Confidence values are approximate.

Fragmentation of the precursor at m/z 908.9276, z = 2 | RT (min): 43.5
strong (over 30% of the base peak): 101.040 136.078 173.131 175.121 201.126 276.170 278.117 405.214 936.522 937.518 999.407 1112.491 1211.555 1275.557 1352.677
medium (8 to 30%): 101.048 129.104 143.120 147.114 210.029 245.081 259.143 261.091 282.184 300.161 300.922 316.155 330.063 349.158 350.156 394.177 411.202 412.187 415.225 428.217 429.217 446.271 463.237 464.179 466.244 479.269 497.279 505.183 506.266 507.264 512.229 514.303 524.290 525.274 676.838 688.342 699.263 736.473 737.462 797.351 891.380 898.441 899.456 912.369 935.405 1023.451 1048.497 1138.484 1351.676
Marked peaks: 147.11 (y1), 466.24 (y4), 797.35 (y7), 912.37 (y8), 999.41 (y9), 1112.49 (y10), 1275.56 (y11), 201.13 (b2), 429.22 (b5), 129.10 (y1-18), 935.41 (y9-64), 1048.50 (y10-64), 1211.56 (y11-64), 411.20 (b5-18), 412.19 (b5-17), 524.29 (b6-18), 525.27 (b6-17), 688.34 (b7-17), 173.13 (a2), 316.16 (internal-ISD), 136.08 (Imm-Y)
Putative peptide: SLGNGIYISDDTDTM[+15.9949]AK (probable, 90%)
Elemental formula: C75H121N19O31S; Precursor error: +11.5 ppm; Intensity explained: 36%; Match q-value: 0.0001; Measured neutral mass: 1815.841 Da

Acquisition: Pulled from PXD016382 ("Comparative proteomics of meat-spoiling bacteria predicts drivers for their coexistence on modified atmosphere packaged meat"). Conditions of this sample: material: bacterial cells; medium: meat simulation medium; time: exponential growth phase. Digest: trypsin. Mass spectrometer: Q Exactive HF-X. Fragmentation method: HCD.